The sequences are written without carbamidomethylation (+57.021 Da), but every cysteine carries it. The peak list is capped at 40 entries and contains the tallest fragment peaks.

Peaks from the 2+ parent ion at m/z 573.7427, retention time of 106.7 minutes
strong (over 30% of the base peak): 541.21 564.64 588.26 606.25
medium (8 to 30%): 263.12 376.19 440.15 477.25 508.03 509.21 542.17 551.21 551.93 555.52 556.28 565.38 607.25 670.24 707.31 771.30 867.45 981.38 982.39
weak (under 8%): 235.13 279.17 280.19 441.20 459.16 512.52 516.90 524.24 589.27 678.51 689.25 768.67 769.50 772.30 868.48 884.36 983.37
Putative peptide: DFLTETCNF, very high, 99%
Modifications: only the fixed ones
Chemical formula: C50H71N11O18S
Theoretical neutral mass: 1145.4699 Da
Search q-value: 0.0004
Source protein: Histamine N-methyltransferase (HNMT, P50135)
Precursor neutral mass: 1145.471 Da
Residues the ladder does not order: D1-F2
What each peak is:
541.21	y_4
606.25	b_5
564.64	precursor-18^2
588.26	b_5-18
771.30	y_6
867.45	b_7
542.17	y_4 isotope
477.25	b_4
670.24	y_5
376.19	b_3
440.15	y_3
707.31	b_6
981.38	b_8
263.12	b_2
607.25	b_5 isotope
884.36	y_7
235.13	a_2
772.30	y_6 isotope
868.48	b_7 isotope
459.16	b_4-18
524.24	y_4-17
689.25	b_6-18
441.20	y_3 isotope

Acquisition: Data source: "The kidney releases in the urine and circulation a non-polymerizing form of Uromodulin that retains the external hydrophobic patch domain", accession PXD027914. The sample originates from Homo sapiens. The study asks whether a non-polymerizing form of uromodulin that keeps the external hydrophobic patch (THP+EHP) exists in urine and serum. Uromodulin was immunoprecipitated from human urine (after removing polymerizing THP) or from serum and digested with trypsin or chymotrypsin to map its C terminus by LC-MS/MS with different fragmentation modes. Sample details: method: Orbitrap Fusion Lumos, chymotrypsin digest, CID. The sample was digested using chymotrypsin. Fragmentation: CID. The fragment scans are low resolution (about ±0.5 m/z).